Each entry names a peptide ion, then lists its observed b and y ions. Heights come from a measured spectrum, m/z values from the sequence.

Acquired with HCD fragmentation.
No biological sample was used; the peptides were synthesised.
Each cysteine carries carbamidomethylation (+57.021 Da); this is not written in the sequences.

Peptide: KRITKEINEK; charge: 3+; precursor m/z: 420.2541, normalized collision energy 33
[
147.113; I=100 <y1>
276.155; I=43 <y2>
378.740; I=47 <b6++>
390.198; I=57 <y3>
492.303; I=36 <b8++>
499.335; I=35 <b4>
503.282; I=69 <y4>
627.430; I=35 <b5>
632.325; I=99 <y5>
]

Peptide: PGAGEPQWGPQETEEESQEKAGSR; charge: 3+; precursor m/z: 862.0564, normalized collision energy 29
[
155.081; I=12 <b2>
175.119; I=5 <y1>
226.119; I=34 <b3>
283.140; I=19 <b4>
319.172; I=11 <y3>
390.210; I=17 <y4>
412.183; I=92 <b5>
431.723; I=13 <y8++>
496.244; I=5 <y9++>
509.235; I=4 <b6>
518.305; I=13 <y5>
560.765; I=7 <y10++>
625.286; I=6 <y11++>
637.294; I=17 <b7>
647.347; I=17 <y6>
675.810; I=8 <y12++>
775.406; I=8 <y7>
823.373; I=33 <b8>
852.887; I=28 <y15++>
880.395; I=16 <b9>
881.398; I=53 <y16++>
974.438; I=39 <y17++>
977.448; I=3 <b10>
991.480; I=18 <y9>
1038.467; I=4 <y18++>
1086.993; I=100 <y19++>
1105.506; I=6 <b11>
1120.523; I=17 <y10>
1180.025; I=3 <y21++>
1215.544; I=5 <y22++>
1234.549; I=7 <b12>
1244.055; I=8 <y23++>
1249.566; I=14 <y11>
1350.613; I=16 <y12>
1479.656; I=7 <y13>
1704.767; I=4 <y15>
1761.789; I=7 <y16>
]

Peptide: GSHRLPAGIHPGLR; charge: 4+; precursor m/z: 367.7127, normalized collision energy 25
[
145.061; I=4 <b2>
175.119; I=7 <y1>
219.614; I=14 <b4++>
221.642; I=100 <y4++>
276.156; I=9 <b5++>
282.120; I=2 <b3>
288.203; I=4 <y2>
290.172; I=9 <y5++>
306.515; I=8 <y9+++>
324.682; I=2 <b6++>
342.858; I=4 <b10+++>
344.210; I=1 <y10+++>
345.224; I=38 <y3>
346.714; I=1 <y6++>
360.201; I=3 <b7++>
375.224; I=6 <y7++>
388.712; I=13 <b8++>
394.216; I=1 <b12+++>
396.244; I=9 <y11+++>
410.743; I=12 <y8++>
438.221; I=14 <b4>
441.930; I=24 <y12+++>
442.277; I=76 <y4>
445.254; I=14 <b9++>
459.269; I=23 <y9++>
470.941; I=3 <y13+++>
513.783; I=8 <b10++>
515.811; I=1 <y10++>
551.305; I=6 <b5>
579.336; I=9 <y5>
692.420; I=1 <y6>
719.395; I=1 <b7>
749.442; I=5 <y7>
776.416; I=16 <b8>
820.479; I=3 <y8>
889.500; I=20 <b9>
]

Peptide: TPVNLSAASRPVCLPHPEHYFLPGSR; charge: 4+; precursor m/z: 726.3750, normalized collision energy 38
[
175.119; I=57 <y1>
199.108; I=62 <b2>
262.151; I=4 <y2>
298.176; I=26 <b3>
412.219; I=17 <b4>
416.225; I=81 <y4>
488.754; I=45 <y8++>
525.303; I=4 <b5>
529.309; I=28 <y5>
553.275; I=7 <y9++>
601.801; I=35 <y10++>
670.331; I=4 <y11++>
676.378; I=80 <y6>
718.857; I=7 <y12++>
764.388; I=5 <y20+++>
793.399; I=18 <y21+++>
831.094; I=7 <y22+++>
839.441; I=89 <y7>
841.441; I=10 <b9>
869.108; I=15 <y23+++>
902.131; I=8 <y24+++>
934.482; I=6 <y25+++>
953.475; I=9 <y16++>
976.500; I=54 <y8>
1105.542; I=20 <y9>
1110.560; I=9 <y19++>
1189.595; I=12 <y21++>
1202.595; I=100 <y10>
1339.654; I=14 <y11>
1436.707; I=13 <y12>
]

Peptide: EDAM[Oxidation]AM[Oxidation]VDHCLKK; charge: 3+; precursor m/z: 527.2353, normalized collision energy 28
[
147.113; I=15 <y1>
245.077; I=7 <b2>
274.665; I=1 <y4++>
275.208; I=4 <y2>
316.114; I=1 <b3>
343.194; I=13 <y5++>
388.292; I=1 <y3>
400.708; I=7 <y6++>
450.242; I=14 <y7++>
523.760; I=29 <y8++>
548.323; I=5 <y4>
559.278; I=100 <y9++>
632.796; I=36 <y10++>
668.315; I=33 <y11++>
717.297; I=1 <b12++>
725.828; I=10 <y12++>
800.408; I=8 <y6>
899.477; I=6 <y7>
1117.549; I=1 <y9>
]

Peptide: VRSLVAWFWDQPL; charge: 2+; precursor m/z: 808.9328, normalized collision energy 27
[
132.102; I=4 <y1>
229.155; I=100 <y2>
256.177; I=1 <b2>
343.209; I=1 <b3>
357.213; I=3 <y3>
406.742; I=1 <b7++>
456.293; I=2 <b4>
472.240; I=1 <y4>
480.277; I=1 <b8++>
555.361; I=12 <b5>
573.316; I=2 <b9++>
626.398; I=11 <b6>
630.830; I=1 <b10++>
658.320; I=2 <y5>
694.859; I=2 <b11++>
743.385; I=2 <b12++>
805.388; I=2 <y6>
812.478; I=23 <b7>
959.546; I=23 <b8>
1145.625; I=10 <b9>
1260.652; I=29 <b10>
1388.711; I=47 <b11>
]

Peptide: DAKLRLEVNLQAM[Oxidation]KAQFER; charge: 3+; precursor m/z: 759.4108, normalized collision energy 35
[
175.119; I=100 <y1>
187.071; I=11 <b2>
226.119; I=7 <y3++>
304.162; I=9 <y2>
315.166; I=3 <b3>
389.714; I=10 <y6++>
413.743; I=6 <b7++>
428.250; I=4 <b4>
451.230; I=13 <y3>
463.277; I=7 <b8++>
498.750; I=6 <y8++>
520.298; I=31 <b9++>
576.840; I=17 <b10++>
579.289; I=23 <y4>
584.352; I=8 <b5>
640.870; I=6 <b11++>
650.326; I=61 <y5>
676.388; I=10 <b12++>
778.421; I=33 <y6>
826.478; I=15 <b7>
925.547; I=12 <b8>
996.493; I=12 <y8>
1039.589; I=22 <b9>
1051.557; I=6 <b18++>
1152.674; I=9 <b10>
1280.732; I=5 <b11>
]